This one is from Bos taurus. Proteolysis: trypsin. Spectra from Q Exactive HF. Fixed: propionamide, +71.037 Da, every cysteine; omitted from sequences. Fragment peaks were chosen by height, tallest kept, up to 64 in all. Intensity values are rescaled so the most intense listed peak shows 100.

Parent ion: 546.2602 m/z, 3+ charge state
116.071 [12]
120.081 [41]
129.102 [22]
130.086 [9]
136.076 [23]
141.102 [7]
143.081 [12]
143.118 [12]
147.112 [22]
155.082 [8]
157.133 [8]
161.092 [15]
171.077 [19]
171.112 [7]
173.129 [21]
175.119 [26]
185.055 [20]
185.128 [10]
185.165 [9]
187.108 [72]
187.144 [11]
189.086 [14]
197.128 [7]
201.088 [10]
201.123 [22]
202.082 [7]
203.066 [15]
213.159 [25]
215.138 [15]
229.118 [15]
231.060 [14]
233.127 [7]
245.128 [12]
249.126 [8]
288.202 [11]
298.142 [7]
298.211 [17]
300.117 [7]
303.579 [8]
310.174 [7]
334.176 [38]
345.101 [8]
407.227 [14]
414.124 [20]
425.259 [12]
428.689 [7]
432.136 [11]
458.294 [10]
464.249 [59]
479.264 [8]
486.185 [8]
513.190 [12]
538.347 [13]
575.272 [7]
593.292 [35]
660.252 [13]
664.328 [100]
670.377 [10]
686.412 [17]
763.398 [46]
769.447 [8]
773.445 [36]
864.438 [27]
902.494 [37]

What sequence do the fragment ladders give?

For precursor m/z 546.2602 and charge 3+: neutral mass 1635.759 Da.

y series, C-terminal end first, starting from the mass of water plus a proton (19.018):
y1 147.112: +128.094 = K
y2 310.174: +163.062 = Y
y3 407.227: +97.053 = P
y4 464.249: +57.022 = G
y5 593.292: +129.043 = E
y6 664.328: +71.036 = A
y7 763.398: +99.070 = V
y8 864.438: +101.040 = T
Mass difference, last y ion to MH+: 772.33 = a gap of unknown composition

We read the b series from the N-terminus, starting from a proton (1.007):
b2 231.060: +230.053 = tentatively D + D
b3 345.101: +114.041 = N
b4 432.136: +87.035 = S
b6 660.252: +228.116 = a gap that fits D + L/I, or E + V (order open)

Given the precursor mass, the b ion at 660.252 and the y ion at 864.438 break bonds that are 113.08 apart: L/I

Result: <gap 230.053>NS<gap 228.116>LTVAEGPYK, incomplete where a mass is shown. L is written for L/I.

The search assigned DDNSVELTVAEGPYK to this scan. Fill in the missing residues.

- DD: calculated 230.054, observed 230.053
- VE: calculated 228.111, observed 228.116
Peptide mass: 1635.763 Da (calculated).

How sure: confident, 99%
Assignments:
147.112	y(1)
310.174	y(2)
407.227	y(3)
464.249	y(4)
593.292	y(5)
664.328	y(6)
763.398	y(7)
864.438	y(8)
231.060	b(2)
345.101	b(3)
432.136	b(4)
660.252	b(6)
129.102	y(1)-H2O
130.086	y(1)-NH3
575.272	y(5)-H2O
414.124	b(4)-H2O
513.190	b(5)-H2O
203.066	a(2)
136.076	immonium Y